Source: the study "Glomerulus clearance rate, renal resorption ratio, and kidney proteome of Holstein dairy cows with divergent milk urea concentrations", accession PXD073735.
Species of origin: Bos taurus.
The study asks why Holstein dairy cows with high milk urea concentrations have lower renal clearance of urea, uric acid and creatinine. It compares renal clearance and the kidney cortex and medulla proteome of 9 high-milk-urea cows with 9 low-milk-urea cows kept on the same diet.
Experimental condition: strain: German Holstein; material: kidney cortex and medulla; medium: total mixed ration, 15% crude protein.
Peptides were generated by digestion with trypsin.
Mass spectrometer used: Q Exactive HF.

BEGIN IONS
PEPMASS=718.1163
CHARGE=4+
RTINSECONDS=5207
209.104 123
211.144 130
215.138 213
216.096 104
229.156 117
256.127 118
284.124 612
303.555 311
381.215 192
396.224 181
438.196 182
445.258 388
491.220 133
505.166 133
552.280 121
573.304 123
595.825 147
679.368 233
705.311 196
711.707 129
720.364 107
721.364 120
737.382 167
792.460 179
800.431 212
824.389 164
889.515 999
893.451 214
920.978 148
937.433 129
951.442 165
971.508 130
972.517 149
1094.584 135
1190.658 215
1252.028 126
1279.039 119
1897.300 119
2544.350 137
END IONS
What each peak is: {"PGE internal": 284.124, "y3": 381.215, "PLNA internal": 396.224, "PGEPG internal": 438.196, "y8 2+": 445.258, "y11 2+": 595.825, "y6": 679.368, "y14 2+": 737.382, "y7": 792.460, "b7": 824.389, "y8": 889.515, "y11": 1190.658}
Possible peptides: {"EM[+15.9949]YTLGITNFPIPGEPGFPLNAIYAK": "high"}
PTMs: oxidation on M2 | Chemical formula: C135H201N29O38S | Calculated mass: 2868.4408 Da | Precursor error: -1.6 ppm | Intensity explained: 48% | Bond coverage: 7 of 25 | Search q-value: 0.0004 | Protein: Actin-related protein 2/3 complex subunit 3 (ARPC3, Q3T035) | Species: Bos taurus | Order not fixed by the main ion series: E1-I7, T8-I12, P13-E15, P16-F18, N21-I23, Y24-K26